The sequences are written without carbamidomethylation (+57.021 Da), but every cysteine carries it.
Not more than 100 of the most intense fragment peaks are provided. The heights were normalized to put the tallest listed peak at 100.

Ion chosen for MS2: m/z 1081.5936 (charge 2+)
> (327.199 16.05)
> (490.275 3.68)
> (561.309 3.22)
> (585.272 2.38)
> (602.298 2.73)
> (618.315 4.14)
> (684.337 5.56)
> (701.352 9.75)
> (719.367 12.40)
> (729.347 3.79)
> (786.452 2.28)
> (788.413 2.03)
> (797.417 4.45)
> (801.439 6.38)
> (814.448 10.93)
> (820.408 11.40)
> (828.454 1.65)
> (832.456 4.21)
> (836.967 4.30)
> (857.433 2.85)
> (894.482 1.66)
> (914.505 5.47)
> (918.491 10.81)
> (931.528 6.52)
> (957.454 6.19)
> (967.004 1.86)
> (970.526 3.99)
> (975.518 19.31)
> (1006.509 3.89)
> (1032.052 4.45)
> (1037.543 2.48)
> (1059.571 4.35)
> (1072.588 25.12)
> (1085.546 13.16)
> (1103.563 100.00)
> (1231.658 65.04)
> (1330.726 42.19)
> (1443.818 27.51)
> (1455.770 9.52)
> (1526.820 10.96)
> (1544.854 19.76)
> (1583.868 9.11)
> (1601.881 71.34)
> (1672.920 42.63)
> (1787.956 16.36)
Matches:
#1 VLNYAGTLVKPSVTTNEIDK | 99%
Modifications: none
Share of listed intensity explained: 92%
Backbone bonds with an ion: 15 of 19
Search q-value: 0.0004
Measured neutral mass: 2161.173 Da
Order not fixed by the main ion series: S12-V13, N16-E17, I18-K20
Peak annotations:
- y7, 820.408
- y9, 1006.509
- y10, 1103.563
- y11, 1231.658
- y12, 1330.726
- y15, 1601.881
- y15++, 801.439
- y16, 1672.920
- y16++, 836.967
- y17++, 918.491
- y18++, 975.518
- y19++, 1032.052
- b3, 327.199
- b4, 490.275
- b5, 561.309
- b6, 618.315
- b7, 719.367
- b8, 832.456
- b9, 931.528
- b14, 1443.818
- b15, 1544.854
- b17, 1787.956
- b17++, 894.482
- y10-H2O, 1085.546
- y14-H2O, 1526.820
- y15-H2O, 1583.868
- y16-NH3++, 828.454
- y18-NH3++, 967.004
- b7-H2O, 701.352
- b8-H2O, 814.448
- b9-NH3, 914.505
- parent-H2O++, 1072.588

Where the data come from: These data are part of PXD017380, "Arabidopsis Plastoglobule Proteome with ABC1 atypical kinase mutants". The sample comes from Arabidopsis thaliana. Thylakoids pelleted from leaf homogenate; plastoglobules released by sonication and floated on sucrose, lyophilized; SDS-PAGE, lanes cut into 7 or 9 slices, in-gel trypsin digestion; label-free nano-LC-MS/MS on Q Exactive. Recorded for this sample: strain: Col-0; time: 2.5 weeks growth; medium: soil, 16 hour photoperiod. Digestion was done with trypsin. MS instrument: Q Exactive.